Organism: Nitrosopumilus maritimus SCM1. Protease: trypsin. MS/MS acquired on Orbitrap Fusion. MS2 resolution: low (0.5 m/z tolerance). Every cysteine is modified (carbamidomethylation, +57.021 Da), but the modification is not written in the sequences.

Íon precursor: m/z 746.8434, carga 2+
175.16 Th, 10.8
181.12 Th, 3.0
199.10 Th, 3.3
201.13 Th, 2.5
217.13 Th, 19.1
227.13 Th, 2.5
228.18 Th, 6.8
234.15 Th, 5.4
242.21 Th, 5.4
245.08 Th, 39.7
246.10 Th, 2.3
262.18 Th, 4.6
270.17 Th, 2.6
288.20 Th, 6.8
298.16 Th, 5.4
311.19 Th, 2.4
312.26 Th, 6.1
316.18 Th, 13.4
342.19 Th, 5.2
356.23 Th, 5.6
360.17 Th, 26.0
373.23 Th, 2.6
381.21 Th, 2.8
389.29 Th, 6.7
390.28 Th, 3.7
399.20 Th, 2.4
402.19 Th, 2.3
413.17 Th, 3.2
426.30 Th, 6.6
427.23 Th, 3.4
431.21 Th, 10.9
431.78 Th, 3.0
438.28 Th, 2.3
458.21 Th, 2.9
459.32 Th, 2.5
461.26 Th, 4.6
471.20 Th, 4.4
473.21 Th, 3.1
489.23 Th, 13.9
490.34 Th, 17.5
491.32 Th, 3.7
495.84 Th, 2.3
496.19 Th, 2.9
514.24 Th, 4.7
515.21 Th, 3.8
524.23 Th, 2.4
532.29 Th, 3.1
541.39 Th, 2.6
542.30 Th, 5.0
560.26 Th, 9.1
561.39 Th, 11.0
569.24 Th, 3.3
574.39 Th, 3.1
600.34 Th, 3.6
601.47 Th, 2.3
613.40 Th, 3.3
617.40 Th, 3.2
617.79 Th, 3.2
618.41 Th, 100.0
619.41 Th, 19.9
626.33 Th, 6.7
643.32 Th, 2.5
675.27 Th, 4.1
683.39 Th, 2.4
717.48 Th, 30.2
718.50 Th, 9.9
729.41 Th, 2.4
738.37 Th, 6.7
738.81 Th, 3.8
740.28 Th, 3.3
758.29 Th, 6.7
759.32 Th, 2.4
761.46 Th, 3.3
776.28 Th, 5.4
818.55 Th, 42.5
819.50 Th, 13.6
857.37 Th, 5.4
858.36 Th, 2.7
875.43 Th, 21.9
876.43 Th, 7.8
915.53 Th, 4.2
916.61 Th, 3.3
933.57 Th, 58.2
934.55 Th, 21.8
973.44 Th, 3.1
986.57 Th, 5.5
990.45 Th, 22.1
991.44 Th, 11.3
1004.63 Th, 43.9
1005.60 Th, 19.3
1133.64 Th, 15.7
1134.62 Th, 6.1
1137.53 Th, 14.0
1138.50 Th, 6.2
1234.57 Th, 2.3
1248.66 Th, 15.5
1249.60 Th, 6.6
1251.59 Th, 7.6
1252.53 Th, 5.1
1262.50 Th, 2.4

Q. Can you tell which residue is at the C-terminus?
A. R, that is, arginine.

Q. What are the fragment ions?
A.
ion	m/z
y1	175.16
a2	217.13
b2-H2O	227.13
b2	245.08
y2	288.20
b3-H2O	342.19
b3	360.17
y3	389.29
a4	461.26
b4-H2O	471.20
b4	489.23
y4	490.34
y4 13C	491.32
a5	532.29
b5-H2O	542.30
b5	560.26
y5	561.39
y6	618.41
y6 13C	619.41
b6	675.27
y7	717.48
y7 13C	718.50
b7-H2O	758.29
b7-H2O 13C	759.32
b7	776.28
y8	818.55
y8 13C	819.50
b8-H2O	857.37
b8-H2O 13C	858.36
b8	875.43
b8 13C	876.43
y9-H2O	915.53
y9	933.57
y9 13C	934.55
y10-H2O	986.57
y10	1004.63
y10 13C	1005.60
y11	1133.64
y11 13C	1134.62
y12	1248.66
y12 13C	1249.60

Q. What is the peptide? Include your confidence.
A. DEDEADTVGATTLR
Posterior probability: 99%
Close rivals: -

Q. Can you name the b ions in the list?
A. b2, b3, b4, b5, b6, b7 and b8.